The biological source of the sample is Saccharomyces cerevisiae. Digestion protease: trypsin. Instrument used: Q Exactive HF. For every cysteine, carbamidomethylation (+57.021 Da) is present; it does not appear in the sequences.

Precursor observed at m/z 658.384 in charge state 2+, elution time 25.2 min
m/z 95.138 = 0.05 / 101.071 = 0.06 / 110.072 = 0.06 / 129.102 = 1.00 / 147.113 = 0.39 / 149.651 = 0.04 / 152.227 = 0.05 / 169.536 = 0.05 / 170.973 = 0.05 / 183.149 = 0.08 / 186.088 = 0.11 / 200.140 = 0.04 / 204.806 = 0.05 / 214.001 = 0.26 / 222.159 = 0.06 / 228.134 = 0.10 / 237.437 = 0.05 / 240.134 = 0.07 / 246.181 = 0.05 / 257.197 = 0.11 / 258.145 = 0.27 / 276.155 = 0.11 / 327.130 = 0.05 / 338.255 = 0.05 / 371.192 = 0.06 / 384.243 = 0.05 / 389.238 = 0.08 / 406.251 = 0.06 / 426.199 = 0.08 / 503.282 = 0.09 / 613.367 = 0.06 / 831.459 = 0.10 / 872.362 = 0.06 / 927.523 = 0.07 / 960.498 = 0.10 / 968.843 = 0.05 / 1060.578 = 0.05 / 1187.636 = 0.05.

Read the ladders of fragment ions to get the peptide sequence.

Precursor m/z 658.384, charge 2+, neutral mass 1314.753 Da.

y ladder from the C-terminus, baseline water + proton = 19.018:
y1 147.113: +128.095 = K
y2 276.155: +129.042 = E
y3 389.238: +113.083 = L/I
y4 503.282: +114.044 = N
y ion 831.459: +328.177 = a gap that this step does not resolve
y ion 960.498: +129.039 = E
Whole peptide (MH+) minus the last y ion: 355.26 = a gap that this step does not resolve

Here is the b series, read from the N-terminus and starting from a proton (1.007):
b2 257.197: +256.190 = a mass that would fit K + K
b ion 613.367: +356.170 = a gap that this step does not resolve
b ion 927.523: +314.156 = a gap, perhaps K + W, or Q + W
End of the b ladder to MH+ - H2O: 370.23 = a gap that this step does not resolve

The complement of y 960.498 lies 99.07 from b 257.197: V
The complement of y 831.459 lies 128.06 from b 613.367: Q
The complement of y 503.282 lies 200.12 from b 613.367: a gap, perhaps L/I + S, or T + V

So far the sequence reads <gap 256.190>VEQ<gap 200.12>NLEK, with masses in place of the unread parts. L = Leu or Ile.

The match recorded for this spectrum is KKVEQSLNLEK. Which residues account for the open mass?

256.190 Da is KK, whose residues add up to 256.190.
200.12 Da is SL, whose residues add up to 200.116.
Whole peptide: calculated 1314.751 Da, measured 1314.753.

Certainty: 99%
Peak identities: 101.071 = Q immonium, 129.102 = y1-H2O, 147.113 = y1, 257.197 = b2, 258.145 = y2-H2O, 276.155 = y2, 338.255 = b3-H2O, 389.238 = y3, 503.282 = y4, 613.367 = b5, 831.459 = y7, 927.523 = b8, 960.498 = y8